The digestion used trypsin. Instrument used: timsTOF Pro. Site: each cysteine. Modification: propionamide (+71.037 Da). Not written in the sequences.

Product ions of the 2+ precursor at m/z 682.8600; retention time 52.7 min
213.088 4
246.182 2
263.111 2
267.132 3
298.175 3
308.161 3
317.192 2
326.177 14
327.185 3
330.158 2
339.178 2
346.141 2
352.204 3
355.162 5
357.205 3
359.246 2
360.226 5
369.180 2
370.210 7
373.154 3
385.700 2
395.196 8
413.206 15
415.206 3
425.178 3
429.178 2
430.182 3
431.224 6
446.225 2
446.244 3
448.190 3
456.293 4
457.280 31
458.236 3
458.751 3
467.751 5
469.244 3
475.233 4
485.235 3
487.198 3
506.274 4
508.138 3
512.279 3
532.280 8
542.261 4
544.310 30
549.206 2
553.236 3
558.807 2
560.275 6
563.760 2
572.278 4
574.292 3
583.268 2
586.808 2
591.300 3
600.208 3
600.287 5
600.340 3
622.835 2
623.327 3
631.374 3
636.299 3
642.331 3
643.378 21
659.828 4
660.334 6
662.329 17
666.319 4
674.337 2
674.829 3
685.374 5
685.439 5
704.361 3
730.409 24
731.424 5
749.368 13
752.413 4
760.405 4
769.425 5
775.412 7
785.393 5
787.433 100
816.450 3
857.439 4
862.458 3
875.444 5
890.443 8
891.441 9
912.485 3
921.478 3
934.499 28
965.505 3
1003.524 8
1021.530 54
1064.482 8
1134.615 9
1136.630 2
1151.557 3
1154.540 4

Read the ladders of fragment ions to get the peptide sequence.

The neutral mass of the precursor (m/z 682.8600, 2+) is 1363.705 Da.

Take water plus a proton (19.018) as the start and read the y series from the C-terminus:
y2 246.182: +227.164 = a gap that may be K + V (this step gives no order)
y(n) 360.226: +114.044 = a gap consistent with N, or G + G
y(n) 457.280: +97.054 = P
y(n) 544.310: +87.030 = S
y(n) 643.378: +99.068 = V
y(n) 730.409: +87.031 = S
y(n) 787.433: +57.024 = G
y(n) 934.499: +147.066 = F
y(n) 1021.530: +87.031 = S
y(n) 1134.615: +113.085 = L/I
Beyond the last y ion, up to the whole peptide (MH+): 230.10 = a gap that may be E + T, or M + V (this step gives no order)

That gives <gap 230.10>LSFGSVSP<gap 114.044><gap 227.164>; these steps do not settle the rest. Mass does not tell L from I, so L stands for either.

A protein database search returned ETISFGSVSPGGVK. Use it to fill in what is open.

ET weighs 230.090, for the gap of 230.10.
GG weighs 114.043, for the gap of 114.044.
VK weighs 227.163, for the gap of 227.164.
Whole peptide: calculated 1363.698 Da, measured 1363.705.

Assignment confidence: 99%
Ions assigned: 213.088 b2-H2O, 246.182 y2, 360.226 y4, 413.206 b4-H2O, 457.280 y5, 458.751 y10-H2O(2+), 467.751 y10(2+), 544.310 y6, 558.807 y12-H2O(2+), 560.275 b5-H2O, 643.378 y7, 674.337 prec-NH3(2+), 730.409 y8, 769.425 y9-H2O, 787.433 y9, 934.499 y10, 1003.524 y11-H2O, 1021.530 y11, 1134.615 y12